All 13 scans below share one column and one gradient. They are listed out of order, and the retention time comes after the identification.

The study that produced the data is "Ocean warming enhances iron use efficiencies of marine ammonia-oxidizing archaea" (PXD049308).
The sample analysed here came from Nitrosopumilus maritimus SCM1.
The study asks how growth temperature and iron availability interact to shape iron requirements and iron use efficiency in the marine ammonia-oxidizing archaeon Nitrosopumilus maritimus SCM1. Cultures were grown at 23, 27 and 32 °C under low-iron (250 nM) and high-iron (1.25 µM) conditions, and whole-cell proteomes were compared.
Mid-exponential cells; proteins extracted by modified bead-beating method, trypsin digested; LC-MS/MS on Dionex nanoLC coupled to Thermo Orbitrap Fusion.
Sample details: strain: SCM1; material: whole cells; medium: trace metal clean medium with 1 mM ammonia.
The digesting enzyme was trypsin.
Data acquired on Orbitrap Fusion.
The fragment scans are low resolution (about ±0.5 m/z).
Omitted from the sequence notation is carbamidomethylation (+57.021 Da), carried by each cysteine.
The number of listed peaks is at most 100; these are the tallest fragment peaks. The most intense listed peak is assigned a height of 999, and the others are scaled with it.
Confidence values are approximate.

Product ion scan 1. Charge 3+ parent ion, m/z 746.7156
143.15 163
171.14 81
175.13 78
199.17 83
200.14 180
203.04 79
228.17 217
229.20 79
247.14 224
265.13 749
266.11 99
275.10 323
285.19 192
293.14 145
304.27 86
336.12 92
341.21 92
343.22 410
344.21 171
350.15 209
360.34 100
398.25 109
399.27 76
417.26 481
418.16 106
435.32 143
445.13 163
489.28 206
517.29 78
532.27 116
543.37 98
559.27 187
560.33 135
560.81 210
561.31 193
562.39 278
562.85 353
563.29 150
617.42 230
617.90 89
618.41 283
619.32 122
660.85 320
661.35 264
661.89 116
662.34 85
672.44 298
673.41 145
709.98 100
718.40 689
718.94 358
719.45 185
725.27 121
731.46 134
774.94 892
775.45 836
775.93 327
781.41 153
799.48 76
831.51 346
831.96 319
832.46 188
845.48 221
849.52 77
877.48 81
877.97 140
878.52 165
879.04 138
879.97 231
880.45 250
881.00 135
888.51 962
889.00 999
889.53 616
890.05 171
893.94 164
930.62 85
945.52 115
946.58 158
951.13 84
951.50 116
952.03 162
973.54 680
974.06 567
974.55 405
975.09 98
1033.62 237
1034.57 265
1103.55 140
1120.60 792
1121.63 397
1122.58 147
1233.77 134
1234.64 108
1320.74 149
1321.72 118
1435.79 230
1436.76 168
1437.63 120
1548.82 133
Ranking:
1. EYGINLLDSISSTNIEEGRK (confidence 0.99)
Peak annotations: 360.34 [y3]; 489.28 [y4]; 618.41 [y5]; 731.46 [y6]; 845.48 [y7]; 946.58 [y8]; 1033.62 [y9]; 1120.60 [y10]; 560.81 [y10++]; 1233.77 [y11]; 617.42 [y11++]; 1320.74 [y12]; 660.85 [y12++]; 1435.79 [y13]; 718.40 [y13++]; 1548.82 [y14]; 774.94 [y14++]; 831.51 [y15++]; 888.51 [y16++]; 973.54 [y18++]; 293.14 [b2]; 350.15 [b3]; 285.19 [y2-H2O]; 275.10 [b2-H2O]; 445.13 [b4-H2O]; 559.27 [b5-H2O]; 265.13 [a2]; 619.32 [y5 iso1]; 1121.63 [y10 iso1]; 1234.64 [y11 iso1]; 1321.72 [y12 iso1]; 1436.76 [y13 iso1]
Retention time: 39.9 min

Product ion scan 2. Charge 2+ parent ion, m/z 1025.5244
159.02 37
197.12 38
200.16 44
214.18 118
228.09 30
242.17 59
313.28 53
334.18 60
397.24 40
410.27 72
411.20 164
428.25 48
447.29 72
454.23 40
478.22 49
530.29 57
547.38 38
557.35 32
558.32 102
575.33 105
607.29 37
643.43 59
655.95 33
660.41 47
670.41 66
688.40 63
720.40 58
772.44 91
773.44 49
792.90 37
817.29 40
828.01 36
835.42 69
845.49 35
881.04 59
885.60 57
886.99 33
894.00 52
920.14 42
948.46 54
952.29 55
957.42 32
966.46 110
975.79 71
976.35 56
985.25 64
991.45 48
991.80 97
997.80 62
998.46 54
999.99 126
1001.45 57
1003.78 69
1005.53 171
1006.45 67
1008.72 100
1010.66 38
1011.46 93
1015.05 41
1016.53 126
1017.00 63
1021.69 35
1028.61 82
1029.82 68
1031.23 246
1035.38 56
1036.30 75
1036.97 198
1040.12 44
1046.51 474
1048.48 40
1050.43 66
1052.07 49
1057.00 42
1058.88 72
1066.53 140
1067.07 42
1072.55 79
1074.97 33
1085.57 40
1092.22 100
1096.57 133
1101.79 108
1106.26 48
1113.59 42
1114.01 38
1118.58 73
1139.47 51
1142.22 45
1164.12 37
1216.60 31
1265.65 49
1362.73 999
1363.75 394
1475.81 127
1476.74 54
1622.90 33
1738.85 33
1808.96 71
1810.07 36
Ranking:
1. QIADFLPFLGLDIESEDK (confidence 0.99)
Peak annotations: 478.22 [y4]; 607.29 [y5]; 720.40 [y6]; 835.42 [y7]; 948.46 [y8]; 1005.53 [y9]; 1118.58 [y10]; 1265.65 [y11]; 1362.73 [y12]; 1475.81 [y13]; 1622.90 [y14]; 1808.96 [y16]; 242.17 [b2]; 313.28 [b3]; 428.25 [b4]; 575.33 [b5]; 688.40 [b6]; 410.27 [b4-H2O]; 411.20 [b4-NH3]; 557.35 [b5-H2O]; 558.32 [b5-NH3]; 670.41 [b6-H2O]; 1028.61 [b9-NH3]; 1085.57 [b10-NH3]; 214.18 [a2]; 547.38 [a5]; 660.41 [a6]; 1016.53 [precursor-H2O++]; 1006.45 [y9 iso1]; 1363.75 [y12 iso1]; 1476.74 [y13 iso1]; 1810.07 [y16 iso1]
Retention time: 58.8 min

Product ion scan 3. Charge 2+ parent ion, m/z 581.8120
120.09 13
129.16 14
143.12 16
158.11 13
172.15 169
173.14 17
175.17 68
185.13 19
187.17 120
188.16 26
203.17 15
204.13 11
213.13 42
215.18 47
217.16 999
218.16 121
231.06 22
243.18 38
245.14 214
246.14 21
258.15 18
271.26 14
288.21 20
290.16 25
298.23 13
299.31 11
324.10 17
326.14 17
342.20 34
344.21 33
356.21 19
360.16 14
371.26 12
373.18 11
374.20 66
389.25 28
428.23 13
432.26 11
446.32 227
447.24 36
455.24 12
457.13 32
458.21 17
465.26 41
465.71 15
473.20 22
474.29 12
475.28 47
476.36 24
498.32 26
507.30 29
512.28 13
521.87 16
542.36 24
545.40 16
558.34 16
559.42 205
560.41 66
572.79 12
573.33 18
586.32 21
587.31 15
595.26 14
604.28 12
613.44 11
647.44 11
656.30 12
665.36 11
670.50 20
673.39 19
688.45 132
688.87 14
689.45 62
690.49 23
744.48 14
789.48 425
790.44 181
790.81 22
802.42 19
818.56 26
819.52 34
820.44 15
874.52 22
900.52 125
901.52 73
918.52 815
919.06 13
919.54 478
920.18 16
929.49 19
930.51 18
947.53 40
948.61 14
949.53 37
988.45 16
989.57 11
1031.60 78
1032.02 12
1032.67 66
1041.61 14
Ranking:
1. MIETELGTLR (confidence 0.99)
Peak annotations: 175.17 [y1]; 389.25 [y3]; 446.32 [y4]; 559.42 [y5]; 688.45 [y6]; 789.48 [y7]; 918.52 [y8]; 1031.60 [y9]; 245.14 [b2]; 374.20 [b3]; 475.28 [b4]; 542.36 [y5-NH3]; 670.50 [y6-H2O]; 900.52 [y8-H2O]; 586.32 [b5-H2O]; 217.16 [a2]; 560.41 [y5 iso1]; 790.44 [y7 iso1]
Retention time: 25.3 min

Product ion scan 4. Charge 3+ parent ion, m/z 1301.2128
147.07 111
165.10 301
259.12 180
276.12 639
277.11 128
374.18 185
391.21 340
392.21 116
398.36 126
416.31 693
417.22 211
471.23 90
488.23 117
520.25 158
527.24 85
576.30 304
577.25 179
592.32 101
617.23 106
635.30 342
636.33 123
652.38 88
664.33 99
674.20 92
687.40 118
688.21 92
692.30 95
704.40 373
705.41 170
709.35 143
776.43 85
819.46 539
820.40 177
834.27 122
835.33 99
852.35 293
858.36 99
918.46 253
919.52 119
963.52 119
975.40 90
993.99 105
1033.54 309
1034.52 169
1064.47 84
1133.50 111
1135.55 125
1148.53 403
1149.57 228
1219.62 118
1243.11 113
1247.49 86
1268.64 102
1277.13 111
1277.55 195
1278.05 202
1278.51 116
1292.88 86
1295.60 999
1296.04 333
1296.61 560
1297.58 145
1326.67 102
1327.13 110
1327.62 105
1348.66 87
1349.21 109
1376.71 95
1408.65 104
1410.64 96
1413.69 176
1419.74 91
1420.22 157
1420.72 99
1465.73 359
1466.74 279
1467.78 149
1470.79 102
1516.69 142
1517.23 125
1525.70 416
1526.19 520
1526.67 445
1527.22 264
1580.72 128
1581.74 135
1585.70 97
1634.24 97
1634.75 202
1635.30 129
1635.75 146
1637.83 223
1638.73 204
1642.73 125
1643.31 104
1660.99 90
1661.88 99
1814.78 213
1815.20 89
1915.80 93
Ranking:
1. FQDEDGCPDSVVHQTVGDYDGDGIFDDVDQCPTAK (confidence 0.99)
Peak annotations: 147.07 [y1]; 416.31 [y4]; 576.30 [y5]; 704.40 [y6]; 819.46 [y7]; 918.46 [y8]; 1033.54 [y9]; 1148.53 [y10]; 1295.60 [y11]; 1408.65 [y12]; 1465.73 [y13]; 1580.72 [y14]; 1637.83 [y15]; 1915.80 [y17]; 1277.13 [y23++]; 1326.67 [y24++]; 1419.74 [y26++]; 1525.70 [y28++]; 1634.24 [y30++]; 276.12 [b2]; 391.21 [b3]; 520.25 [b4]; 635.30 [b5]; 692.30 [b6]; 852.35 [b7]; 1064.47 [b9]; 858.36 [b15++]; 1814.78 [b16]; 993.99 [b18++]; 1247.49 [b23++]; 687.40 [y6-NH3]; 1135.55 [y21-H2O++]; 374.18 [b3-NH3]; 617.23 [b5-H2O]; 674.20 [b6-H2O]; 834.27 [b7-H2O]; 664.33 [a6]; 392.21 [b3 iso1]; 417.22 [y4 iso1]; 636.33 [b5 iso1]; 705.41 [y6 iso1]; 820.40 [y7 iso1]; 919.52 [y8 iso1]; 1034.52 [y9 iso1]; 1149.57 [y10 iso1]; 1466.74 [y13 iso1]; 1581.74 [y14 iso1]; 1638.73 [y15 iso1]
Retention time: 35.2 min

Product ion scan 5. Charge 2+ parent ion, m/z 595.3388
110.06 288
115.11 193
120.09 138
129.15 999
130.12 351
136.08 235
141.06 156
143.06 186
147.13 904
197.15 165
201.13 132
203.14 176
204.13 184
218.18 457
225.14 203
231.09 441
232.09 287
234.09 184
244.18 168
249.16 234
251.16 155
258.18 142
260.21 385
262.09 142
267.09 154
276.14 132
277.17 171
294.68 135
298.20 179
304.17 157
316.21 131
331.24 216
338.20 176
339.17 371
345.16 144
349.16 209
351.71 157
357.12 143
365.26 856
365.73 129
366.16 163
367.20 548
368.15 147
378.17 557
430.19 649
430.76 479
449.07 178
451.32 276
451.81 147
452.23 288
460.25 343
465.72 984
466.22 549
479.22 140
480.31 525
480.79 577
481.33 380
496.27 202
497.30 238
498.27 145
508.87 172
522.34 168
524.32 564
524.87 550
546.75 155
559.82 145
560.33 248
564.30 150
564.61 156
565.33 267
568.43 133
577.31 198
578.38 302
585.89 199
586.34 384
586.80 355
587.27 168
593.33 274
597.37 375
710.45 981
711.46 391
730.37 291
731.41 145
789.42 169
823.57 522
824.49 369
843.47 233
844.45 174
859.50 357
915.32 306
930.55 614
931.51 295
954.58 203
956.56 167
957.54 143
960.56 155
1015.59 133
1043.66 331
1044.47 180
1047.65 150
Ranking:
1. AASHIIHEAIK (confidence 0.99)
Peak annotations: 147.13 [y1]; 260.21 [y2]; 331.24 [y3]; 460.25 [y4]; 597.37 [y5]; 710.45 [y6]; 823.57 [y7]; 960.56 [y8]; 480.79 [y8++]; 1047.65 [y9]; 524.32 [y9++]; 559.82 [y10++]; 143.06 [b2]; 367.20 [b4]; 480.31 [b5]; 593.33 [b6]; 730.37 [b7]; 859.50 [b8]; 930.55 [b9]; 1043.66 [b10]; 129.15 [y1-H2O]; 349.16 [b4-H2O]; 115.11 [a2]; 339.17 [a4]; 586.34 [precursor-H2O++]; 110.06 [imm H]; 368.15 [b4 iso1]; 711.46 [y6 iso1]; 731.41 [b7 iso1]; 931.51 [b9 iso1]; 1044.47 [b10 iso1]
Retention time: 8.6 min

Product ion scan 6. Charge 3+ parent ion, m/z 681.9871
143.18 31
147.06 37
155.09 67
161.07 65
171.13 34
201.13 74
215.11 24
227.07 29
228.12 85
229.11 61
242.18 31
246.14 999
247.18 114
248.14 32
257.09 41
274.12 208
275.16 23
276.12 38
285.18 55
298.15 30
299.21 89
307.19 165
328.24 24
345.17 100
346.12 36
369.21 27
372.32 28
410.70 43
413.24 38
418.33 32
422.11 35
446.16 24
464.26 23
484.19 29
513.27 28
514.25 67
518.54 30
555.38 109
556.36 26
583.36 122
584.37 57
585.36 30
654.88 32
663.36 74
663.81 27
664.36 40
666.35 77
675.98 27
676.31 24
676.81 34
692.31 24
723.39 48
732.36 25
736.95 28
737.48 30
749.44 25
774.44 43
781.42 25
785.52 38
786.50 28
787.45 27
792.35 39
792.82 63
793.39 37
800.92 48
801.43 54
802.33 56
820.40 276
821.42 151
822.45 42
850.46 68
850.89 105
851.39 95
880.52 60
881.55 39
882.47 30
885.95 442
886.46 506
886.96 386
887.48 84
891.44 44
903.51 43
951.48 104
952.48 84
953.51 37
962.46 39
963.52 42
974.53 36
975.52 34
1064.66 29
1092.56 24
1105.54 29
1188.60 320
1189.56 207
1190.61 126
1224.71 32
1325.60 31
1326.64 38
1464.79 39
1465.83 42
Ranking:
1. CIAVQFHPEAAPGPFDCK (confidence 0.99)
Peak annotations: 147.06 [y1]; 307.19 [y2]; 666.35 [y5]; 723.39 [y6]; 820.40 [y7]; 891.44 [y8]; 962.46 [y9]; 1188.60 [y11]; 1325.60 [y12]; 663.36 [y12++]; 736.95 [y13++]; 800.92 [y14++]; 850.89 [y15++]; 885.95 [y16++]; 274.12 [b2]; 345.17 [b3]; 1224.71 [b11]; 555.38 [b5-NH3]; 246.14 [a2]; 556.36 [b5-NH3 iso1]; 821.42 [y7 iso1]; 1189.56 [y11 iso1]
Retention time: 28.4 min

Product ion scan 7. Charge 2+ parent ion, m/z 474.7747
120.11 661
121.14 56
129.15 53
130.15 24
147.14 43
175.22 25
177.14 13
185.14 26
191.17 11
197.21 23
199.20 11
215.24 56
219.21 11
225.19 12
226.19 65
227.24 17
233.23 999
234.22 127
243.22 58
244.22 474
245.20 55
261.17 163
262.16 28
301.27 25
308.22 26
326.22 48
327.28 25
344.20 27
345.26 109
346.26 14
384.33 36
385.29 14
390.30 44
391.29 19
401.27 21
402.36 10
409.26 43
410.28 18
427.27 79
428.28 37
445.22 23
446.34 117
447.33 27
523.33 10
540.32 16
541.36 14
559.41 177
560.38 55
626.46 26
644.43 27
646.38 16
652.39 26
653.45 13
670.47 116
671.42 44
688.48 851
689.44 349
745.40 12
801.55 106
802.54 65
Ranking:
1. FIEITTPK (confidence 0.99)
Peak annotations: 147.14 [y1]; 244.22 [y2]; 345.26 [y3]; 446.34 [y4]; 559.41 [y5]; 688.48 [y6]; 801.55 [y7]; 401.27 [y7++]; 261.17 [b2]; 390.30 [b3]; 802.54 [b7]; 129.15 [y1-H2O]; 226.19 [y2-H2O]; 670.47 [y6-H2O]; 243.22 [b2-H2O]; 233.23 [a2]; 447.33 [y4 iso1]; 560.38 [y5 iso1]; 689.44 [y6 iso1]
Retention time: 20.6 min

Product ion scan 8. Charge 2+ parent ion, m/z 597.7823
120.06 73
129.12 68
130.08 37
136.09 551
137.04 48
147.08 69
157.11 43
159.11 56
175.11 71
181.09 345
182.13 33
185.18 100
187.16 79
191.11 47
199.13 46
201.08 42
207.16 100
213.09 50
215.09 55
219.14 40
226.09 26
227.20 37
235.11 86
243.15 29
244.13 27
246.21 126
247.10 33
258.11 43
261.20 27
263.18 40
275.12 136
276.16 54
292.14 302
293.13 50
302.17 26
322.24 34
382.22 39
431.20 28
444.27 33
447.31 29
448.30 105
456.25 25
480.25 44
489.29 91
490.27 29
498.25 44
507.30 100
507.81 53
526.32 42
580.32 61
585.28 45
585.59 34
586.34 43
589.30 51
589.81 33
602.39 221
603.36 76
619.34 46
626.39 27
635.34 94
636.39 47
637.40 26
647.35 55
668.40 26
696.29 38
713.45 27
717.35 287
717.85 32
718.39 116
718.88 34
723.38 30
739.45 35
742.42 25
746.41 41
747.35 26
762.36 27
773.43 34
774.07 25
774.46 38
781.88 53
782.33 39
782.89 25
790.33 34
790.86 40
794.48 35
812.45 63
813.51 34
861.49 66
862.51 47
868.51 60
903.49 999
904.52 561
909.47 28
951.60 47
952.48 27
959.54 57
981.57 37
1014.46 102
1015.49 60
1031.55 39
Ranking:
1. YQWDINEAR (confidence 0.99)
Peak annotations: 175.11 [y1]; 246.21 [y2]; 489.29 [y4]; 602.39 [y5]; 717.35 [y6]; 903.49 [y7]; 1031.55 [y8]; 292.14 [b2]; 157.11 [y1-H2O]; 1014.46 [y8-NH3]; 507.30 [y8-H2O++]; 275.12 [b2-NH3]; 159.11 [imm W]; 490.27 [y4 iso1]; 603.36 [y5 iso1]; 904.52 [y7 iso1]; 1015.49 [y8-NH3 iso1]
Retention time: 21.6 min

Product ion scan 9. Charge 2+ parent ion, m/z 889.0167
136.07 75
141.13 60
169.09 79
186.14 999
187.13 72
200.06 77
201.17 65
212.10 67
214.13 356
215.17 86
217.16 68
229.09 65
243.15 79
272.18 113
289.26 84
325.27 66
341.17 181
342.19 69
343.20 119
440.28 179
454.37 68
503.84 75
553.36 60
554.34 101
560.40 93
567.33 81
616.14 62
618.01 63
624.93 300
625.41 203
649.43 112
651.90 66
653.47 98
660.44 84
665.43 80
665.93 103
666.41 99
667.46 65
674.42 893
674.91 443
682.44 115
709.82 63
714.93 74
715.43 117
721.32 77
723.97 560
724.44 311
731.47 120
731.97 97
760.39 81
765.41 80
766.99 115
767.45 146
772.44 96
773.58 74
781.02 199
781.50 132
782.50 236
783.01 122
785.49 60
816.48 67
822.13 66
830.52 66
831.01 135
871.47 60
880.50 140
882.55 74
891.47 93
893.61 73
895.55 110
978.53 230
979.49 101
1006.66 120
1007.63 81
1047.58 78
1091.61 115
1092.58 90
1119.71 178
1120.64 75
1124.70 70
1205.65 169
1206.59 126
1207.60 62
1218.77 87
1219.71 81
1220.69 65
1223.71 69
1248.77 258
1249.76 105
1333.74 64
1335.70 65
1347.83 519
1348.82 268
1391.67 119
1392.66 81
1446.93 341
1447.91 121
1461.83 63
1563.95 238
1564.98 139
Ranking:
1. NVPDKVNKPNILEVVV (confidence 0.98)
Peak annotations: 217.16 [y2]; 785.49 [y7]; 882.55 [y8]; 1124.70 [y10]; 1223.71 [y11]; 1563.95 [y14]; 782.50 [y14++]; 214.13 [b2]; 554.34 [b5]; 653.47 [b6]; 767.45 [b7]; 895.55 [b8]; 1461.83 [b13]; 731.47 [b13++]; 781.02 [b14++]; 1333.74 [y12-H2O]; 186.14 [a2]; 625.41 [a6]; 1564.98 [y14 iso1]
Retention time: 34.2 min

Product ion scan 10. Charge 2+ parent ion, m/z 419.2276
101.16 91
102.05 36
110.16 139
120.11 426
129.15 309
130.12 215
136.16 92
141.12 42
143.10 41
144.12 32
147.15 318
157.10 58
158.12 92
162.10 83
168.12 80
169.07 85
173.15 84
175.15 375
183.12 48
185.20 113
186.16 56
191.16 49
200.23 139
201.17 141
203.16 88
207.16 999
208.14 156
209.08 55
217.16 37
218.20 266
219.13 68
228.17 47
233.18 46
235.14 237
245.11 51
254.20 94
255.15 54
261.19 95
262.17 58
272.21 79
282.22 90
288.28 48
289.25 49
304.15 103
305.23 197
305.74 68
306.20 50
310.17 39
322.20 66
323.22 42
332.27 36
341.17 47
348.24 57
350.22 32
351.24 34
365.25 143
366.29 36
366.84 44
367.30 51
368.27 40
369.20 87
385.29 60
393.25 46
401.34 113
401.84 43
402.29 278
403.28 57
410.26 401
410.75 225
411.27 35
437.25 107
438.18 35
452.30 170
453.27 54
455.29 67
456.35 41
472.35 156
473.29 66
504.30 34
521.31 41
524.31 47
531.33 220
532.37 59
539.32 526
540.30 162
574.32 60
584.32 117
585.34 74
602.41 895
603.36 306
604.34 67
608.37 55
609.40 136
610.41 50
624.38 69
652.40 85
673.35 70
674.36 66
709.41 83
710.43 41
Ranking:
1. QGLSSFAK (confidence 0.99)
Peak annotations: 147.15 [y1]; 218.20 [y2]; 365.25 [y3]; 452.30 [y4]; 539.32 [y5]; 652.40 [y6]; 709.41 [y7]; 129.15 [y1-H2O]; 200.23 [y2-H2O]; 201.17 [y2-NH3]; 348.24 [y3-NH3]; 521.31 [y5-H2O]; 168.12 [b2-H2O]; 169.07 [b2-NH3]; 282.22 [b3-NH3]; 369.20 [b4-NH3]; 455.29 [b5-H2O]; 602.41 [b6-H2O]; 673.35 [b7-H2O]; 101.16 [a1]; 158.12 [a2]; 410.26 [precursor-H2O++]; 120.11 [imm F]; 366.29 [y3 iso1]; 453.27 [y4 iso1]; 540.30 [y5 iso1]; 603.36 [b6-H2O iso1]; 710.43 [y7 iso1]
Retention time: 11.7 min

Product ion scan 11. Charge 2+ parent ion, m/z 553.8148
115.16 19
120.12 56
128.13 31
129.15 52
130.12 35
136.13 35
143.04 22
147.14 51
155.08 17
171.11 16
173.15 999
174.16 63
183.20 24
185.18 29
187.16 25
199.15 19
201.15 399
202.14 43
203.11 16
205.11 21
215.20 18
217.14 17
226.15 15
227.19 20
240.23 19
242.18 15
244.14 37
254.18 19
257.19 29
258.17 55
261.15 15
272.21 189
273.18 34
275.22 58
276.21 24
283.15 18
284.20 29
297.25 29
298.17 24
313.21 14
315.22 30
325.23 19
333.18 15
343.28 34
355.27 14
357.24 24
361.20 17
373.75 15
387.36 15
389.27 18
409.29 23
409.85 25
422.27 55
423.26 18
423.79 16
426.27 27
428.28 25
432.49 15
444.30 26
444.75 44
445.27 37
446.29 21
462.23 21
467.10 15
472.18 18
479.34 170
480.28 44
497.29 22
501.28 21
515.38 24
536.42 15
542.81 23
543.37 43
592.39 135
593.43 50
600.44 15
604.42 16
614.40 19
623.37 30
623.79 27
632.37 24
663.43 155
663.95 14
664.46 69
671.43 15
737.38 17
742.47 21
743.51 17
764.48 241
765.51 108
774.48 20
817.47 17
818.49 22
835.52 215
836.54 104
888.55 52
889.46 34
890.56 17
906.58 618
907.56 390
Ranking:
1. SIAATALGFQK (confidence 0.99)
Peak annotations: 147.14 [y1]; 275.22 [y2]; 422.27 [y3]; 479.34 [y4]; 592.39 [y5]; 663.43 [y6]; 764.48 [y7]; 835.52 [y8]; 906.58 [y9]; 201.15 [b2]; 272.21 [b3]; 343.28 [b4]; 444.30 [b5]; 515.38 [b6]; 129.15 [y1-H2O]; 257.19 [y2-H2O]; 258.17 [y2-NH3]; 818.49 [y8-NH3]; 888.55 [y9-H2O]; 183.20 [b2-H2O]; 426.27 [b5-H2O]; 497.29 [b6-H2O]; 173.15 [a2]; 244.14 [a3]; 315.22 [a4]; 120.12 [imm F]; 423.26 [y3 iso1]; 480.28 [y4 iso1]; 593.43 [y5 iso1]; 765.51 [y7 iso1]; 836.54 [y8 iso1]; 907.56 [y9 iso1]
Retention time: 24.0 min

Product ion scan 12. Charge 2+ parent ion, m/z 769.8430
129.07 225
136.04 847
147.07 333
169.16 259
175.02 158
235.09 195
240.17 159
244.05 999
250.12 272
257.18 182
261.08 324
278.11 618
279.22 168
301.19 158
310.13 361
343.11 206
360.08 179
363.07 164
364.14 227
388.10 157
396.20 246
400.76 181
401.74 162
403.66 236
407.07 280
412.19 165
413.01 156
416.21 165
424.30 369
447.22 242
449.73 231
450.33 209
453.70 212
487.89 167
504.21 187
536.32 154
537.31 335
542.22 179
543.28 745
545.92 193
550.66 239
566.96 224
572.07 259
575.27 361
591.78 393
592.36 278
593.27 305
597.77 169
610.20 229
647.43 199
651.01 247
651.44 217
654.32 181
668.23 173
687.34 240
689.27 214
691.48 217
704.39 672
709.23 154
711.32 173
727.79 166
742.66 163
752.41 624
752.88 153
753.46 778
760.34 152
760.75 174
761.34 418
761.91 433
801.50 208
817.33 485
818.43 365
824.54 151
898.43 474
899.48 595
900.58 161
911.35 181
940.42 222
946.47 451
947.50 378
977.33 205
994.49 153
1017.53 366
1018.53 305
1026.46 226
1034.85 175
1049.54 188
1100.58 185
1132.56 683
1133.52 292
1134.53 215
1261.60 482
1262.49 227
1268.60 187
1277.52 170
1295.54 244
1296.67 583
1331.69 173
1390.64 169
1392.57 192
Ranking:
1. YNEDAEIEQHYK (confidence 0.99)
Peak annotations: 147.07 [y1]; 310.13 [y2]; 447.22 [y3]; 575.27 [y4]; 704.39 [y5]; 817.33 [y6]; 946.47 [y7]; 1017.53 [y8]; 1132.56 [y9]; 566.96 [y9++]; 1261.60 [y10]; 278.11 [b2]; 407.07 [b3]; 593.27 [b5]; 1392.57 [b11]; 129.07 [y1-H2O]; 687.34 [y5-NH3]; 261.08 [b2-NH3]; 504.21 [b4-H2O]; 250.12 [a2]; 760.75 [precursor-H2O++]; 1133.52 [y9 iso1]; 1262.49 [y10 iso1]
Retention time: 10.6 min

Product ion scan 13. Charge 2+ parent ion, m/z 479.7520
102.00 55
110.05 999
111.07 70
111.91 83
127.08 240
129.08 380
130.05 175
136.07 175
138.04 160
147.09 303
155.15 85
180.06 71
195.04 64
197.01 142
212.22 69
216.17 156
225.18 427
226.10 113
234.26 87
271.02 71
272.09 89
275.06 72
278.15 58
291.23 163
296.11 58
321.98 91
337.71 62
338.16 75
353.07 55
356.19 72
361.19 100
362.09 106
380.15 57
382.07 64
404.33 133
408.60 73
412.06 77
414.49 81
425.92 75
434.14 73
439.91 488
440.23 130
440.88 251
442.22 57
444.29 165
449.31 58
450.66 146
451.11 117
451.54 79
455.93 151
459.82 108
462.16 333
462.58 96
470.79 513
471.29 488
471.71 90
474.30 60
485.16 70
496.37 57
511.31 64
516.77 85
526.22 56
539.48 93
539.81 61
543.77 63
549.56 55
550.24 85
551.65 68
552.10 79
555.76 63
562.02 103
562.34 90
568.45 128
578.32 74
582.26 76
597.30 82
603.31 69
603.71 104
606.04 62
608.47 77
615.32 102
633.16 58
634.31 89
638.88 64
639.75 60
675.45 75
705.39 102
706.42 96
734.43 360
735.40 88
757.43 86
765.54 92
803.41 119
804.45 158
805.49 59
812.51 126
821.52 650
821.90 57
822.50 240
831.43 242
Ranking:
1. HSATLSAGSK (confidence 0.99)
Peak annotations: 147.09 [y1]; 234.26 [y2]; 291.23 [y3]; 449.31 [y5]; 562.34 [y6]; 734.43 [y8]; 821.52 [y9]; 225.18 [b2]; 296.11 [b3]; 597.30 [b6]; 812.51 [b9]; 129.08 [y1-H2O]; 804.45 [y9-NH3]; 278.15 [b3-H2O]; 216.17 [y2-H2O or y5-H2O++]; 470.79 [precursor-H2O++]; 735.40 [y8 iso1]; 805.49 [y9-NH3 iso1]
Retention time: 4.6 min